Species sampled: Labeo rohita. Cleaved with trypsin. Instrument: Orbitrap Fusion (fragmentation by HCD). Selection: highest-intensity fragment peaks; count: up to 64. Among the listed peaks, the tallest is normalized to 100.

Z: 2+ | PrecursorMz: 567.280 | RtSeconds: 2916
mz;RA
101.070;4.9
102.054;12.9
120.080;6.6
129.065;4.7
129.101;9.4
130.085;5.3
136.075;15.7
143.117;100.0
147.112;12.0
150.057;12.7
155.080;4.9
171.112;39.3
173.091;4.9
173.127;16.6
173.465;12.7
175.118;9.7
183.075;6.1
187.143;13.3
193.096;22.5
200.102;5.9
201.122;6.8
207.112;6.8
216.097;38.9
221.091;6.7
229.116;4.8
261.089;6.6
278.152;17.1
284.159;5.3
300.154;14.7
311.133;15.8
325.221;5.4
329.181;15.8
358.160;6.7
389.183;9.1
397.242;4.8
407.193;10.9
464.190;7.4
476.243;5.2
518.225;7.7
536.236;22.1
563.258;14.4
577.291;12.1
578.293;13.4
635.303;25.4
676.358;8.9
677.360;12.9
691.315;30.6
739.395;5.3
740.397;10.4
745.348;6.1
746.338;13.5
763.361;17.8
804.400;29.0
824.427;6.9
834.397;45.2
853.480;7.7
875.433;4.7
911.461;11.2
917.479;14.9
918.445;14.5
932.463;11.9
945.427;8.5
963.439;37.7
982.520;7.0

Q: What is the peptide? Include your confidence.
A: GLEAQVEEMK
ID confidence: 0.99

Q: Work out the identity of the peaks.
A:
| m/z | ion |
|---|---|
| 143.117 | a2+ |
| 834.397 | y7+ |
| 171.112 | b2+ |
| 963.439 | y8+ |
| 635.303 | y5+ |
| 536.236 | y4+ |
| 763.361 | y6+ |
| 278.152 | y2+ |
| 300.154 | b3+ |
| 746.338 | y6-NH3+ |
| 102.054 | immonium E |
| 147.112 | y1+ |
| 407.193 | y3+ |
| 129.101 | y1-H2O+ |
| 389.183 | y3-H2O+ |
| 945.427 | y8-H2O+ |
| 518.225 | y4-H2O+ |
| 201.122 | VE-CO internal |
| 358.160 | VEE internal |
| 261.089 | EM internal |
| 745.348 | y6-H2O+ |
| 200.102 | AQ internal |
| 130.085 | y1-NH3+ |
| 101.070 | immonium Q |
| 229.116 | VE internal |
Further peaks fit a co-eluting peptide: TNLLQVC(cam)ER, charge 2, m/z 566.79; its peaks: y1+ 175.118, b2+ 216.097, b3+ 329.181, y3+ 464.190, y4+ 563.258, y5+ 691.315, y6+ 804.400, y7+ 917.479